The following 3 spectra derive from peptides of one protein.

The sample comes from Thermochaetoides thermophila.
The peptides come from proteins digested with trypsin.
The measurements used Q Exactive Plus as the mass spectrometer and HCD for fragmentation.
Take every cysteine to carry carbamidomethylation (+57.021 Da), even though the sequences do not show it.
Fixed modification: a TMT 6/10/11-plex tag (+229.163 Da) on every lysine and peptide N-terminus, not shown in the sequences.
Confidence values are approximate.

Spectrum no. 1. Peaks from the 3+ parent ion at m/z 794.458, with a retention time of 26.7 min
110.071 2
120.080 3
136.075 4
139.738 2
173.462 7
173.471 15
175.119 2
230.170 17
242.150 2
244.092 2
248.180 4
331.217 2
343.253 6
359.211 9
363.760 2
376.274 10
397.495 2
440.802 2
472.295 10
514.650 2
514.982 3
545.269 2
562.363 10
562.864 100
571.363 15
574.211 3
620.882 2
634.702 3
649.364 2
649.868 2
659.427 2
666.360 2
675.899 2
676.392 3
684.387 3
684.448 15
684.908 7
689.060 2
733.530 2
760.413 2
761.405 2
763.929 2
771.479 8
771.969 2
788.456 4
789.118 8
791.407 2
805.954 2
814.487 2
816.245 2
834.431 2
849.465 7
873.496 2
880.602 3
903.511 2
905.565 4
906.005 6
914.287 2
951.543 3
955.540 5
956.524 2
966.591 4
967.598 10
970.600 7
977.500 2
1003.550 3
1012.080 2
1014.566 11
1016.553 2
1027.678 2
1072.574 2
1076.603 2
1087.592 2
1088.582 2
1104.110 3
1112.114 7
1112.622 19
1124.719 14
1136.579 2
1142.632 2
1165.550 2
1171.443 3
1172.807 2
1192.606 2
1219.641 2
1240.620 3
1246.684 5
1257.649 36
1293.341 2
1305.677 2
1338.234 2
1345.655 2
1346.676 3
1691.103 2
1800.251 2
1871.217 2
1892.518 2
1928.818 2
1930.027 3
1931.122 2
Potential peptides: {"EIVLSQDQDPFFKK": "99%"}
Fragment matches: 120.08 -> imm F; 230.17 -> cleaved tag; 244.09 -> QD internal; 331.22 -> a1; 359.21 -> b1; 376.27 -> y1; 440.80 -> y3++; 472.30 -> b2; 562.86 -> y5++; 571.36 -> b3; 675.90 -> y7-NH3++; 684.45 -> b4; 733.53 -> y2; 771.48 -> b5; 788.46 -> prec-H2O+++; 805.95 -> y9++; 849.47 -> y10++; 880.60 -> y3; 906.01 -> y11++; 955.54 -> y12++; 1003.55 -> b13++; 1012.08 -> y13++; 1014.57 -> b7; 1124.72 -> y5; 1142.63 -> b8; 1240.62 -> b9-NH3; 1257.65 -> b9

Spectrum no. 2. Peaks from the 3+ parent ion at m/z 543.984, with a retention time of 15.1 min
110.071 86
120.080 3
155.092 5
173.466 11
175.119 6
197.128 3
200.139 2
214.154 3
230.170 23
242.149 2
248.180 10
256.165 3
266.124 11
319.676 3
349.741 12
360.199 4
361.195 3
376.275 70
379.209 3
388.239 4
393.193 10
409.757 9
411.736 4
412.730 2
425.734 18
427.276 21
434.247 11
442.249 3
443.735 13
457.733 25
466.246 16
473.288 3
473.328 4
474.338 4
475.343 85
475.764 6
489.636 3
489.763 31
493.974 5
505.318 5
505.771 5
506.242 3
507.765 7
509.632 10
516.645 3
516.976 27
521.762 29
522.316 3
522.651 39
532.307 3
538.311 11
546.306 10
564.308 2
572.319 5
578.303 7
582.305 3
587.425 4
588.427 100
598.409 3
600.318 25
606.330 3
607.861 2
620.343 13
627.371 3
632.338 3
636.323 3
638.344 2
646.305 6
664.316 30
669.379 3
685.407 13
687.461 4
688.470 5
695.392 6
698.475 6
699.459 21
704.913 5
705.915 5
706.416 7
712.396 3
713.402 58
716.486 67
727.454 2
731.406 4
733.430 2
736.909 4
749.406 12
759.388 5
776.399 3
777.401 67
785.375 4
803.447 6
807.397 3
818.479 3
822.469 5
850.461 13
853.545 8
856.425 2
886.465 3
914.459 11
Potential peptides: {"M[Oxidation]EGTLHQLVK": "99%"}
Fragment matches: 110.07 -> imm H; 214.15 -> QL-CO internal; 230.17 -> cleaved tag; 242.15 -> QL internal; 266.12 -> HQ internal; 376.28 -> y1; 379.21 -> LHQ internal; 427.28 -> y5++; 442.25 -> b2-CH4SO; 457.73 -> b6++; 475.34 -> y2; 506.24 -> b2; 521.76 -> b7++; 522.65 -> prec-CH4SO+++; 538.31 -> prec-NH3+++; 578.30 -> b8++; 588.43 -> y3; 600.32 -> b4-CH4SO; 627.37 -> y9++; 636.32 -> a4; 646.31 -> b4-H2O; 664.32 -> b4; 698.48 -> y4-H2O; 699.46 -> y4-NH3; 713.40 -> b5-CH4SO; 716.49 -> y4; 749.41 -> a5; 759.39 -> b5-H2O; 777.40 -> b5; 850.46 -> b6-CH4SO; 853.55 -> y5; 886.47 -> a6; 914.46 -> b6

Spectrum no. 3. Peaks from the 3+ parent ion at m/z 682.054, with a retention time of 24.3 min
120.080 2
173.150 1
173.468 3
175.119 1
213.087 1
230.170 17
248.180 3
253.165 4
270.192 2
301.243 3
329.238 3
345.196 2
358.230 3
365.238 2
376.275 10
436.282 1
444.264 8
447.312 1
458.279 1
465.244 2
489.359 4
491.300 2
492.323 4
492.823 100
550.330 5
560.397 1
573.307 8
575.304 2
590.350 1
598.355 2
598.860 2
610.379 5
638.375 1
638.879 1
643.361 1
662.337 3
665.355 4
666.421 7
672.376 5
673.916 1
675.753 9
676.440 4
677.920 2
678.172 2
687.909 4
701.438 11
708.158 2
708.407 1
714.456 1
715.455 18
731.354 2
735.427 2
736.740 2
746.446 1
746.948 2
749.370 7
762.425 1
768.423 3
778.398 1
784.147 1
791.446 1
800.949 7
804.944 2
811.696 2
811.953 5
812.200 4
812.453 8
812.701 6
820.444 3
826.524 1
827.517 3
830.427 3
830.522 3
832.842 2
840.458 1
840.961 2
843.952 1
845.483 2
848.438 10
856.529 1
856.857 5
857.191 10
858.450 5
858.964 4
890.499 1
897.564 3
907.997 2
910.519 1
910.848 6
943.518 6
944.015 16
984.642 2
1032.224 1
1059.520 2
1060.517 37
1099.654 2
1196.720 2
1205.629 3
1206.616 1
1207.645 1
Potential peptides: {"VDMSSVPDIRPELK": "99%"}
Fragment matches: 213.09 -> PD internal; 230.17 -> cleaved tag; 270.19 -> IR internal; 301.24 -> a1; 329.24 -> b1; 358.23 -> y4++; 376.28 -> y1; 436.28 -> y5++; 444.26 -> b2; 489.36 -> y2; 492.82 -> y6++; 550.33 -> y7++; 575.30 -> b3; 590.35 -> y8-NH3++; 598.86 -> y8++; 662.34 -> b4; 665.36 -> b10++; 715.46 -> y4; 731.35 -> b5-H2O; 735.43 -> y11++; 749.37 -> b5; 778.40 -> b12++; 800.95 -> y12++; 820.44 -> a6; 830.43 -> b6-H2O; 848.44 -> b6; 984.64 -> y6; 1060.52 -> b8; 1099.65 -> y7; 1196.72 -> y8

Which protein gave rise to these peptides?
Vacuolar protein sorting-associated protein 45 (CTHT_0023980, G0S539, Chaetomium thermophilum).

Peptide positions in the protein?
VDMSSVPDIRPELK (262-275), EIVLSQDQDPFFKK (276-289), MEGTLHQLVK (502-511).

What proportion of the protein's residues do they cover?
38 of 624 residues; coverage 6%.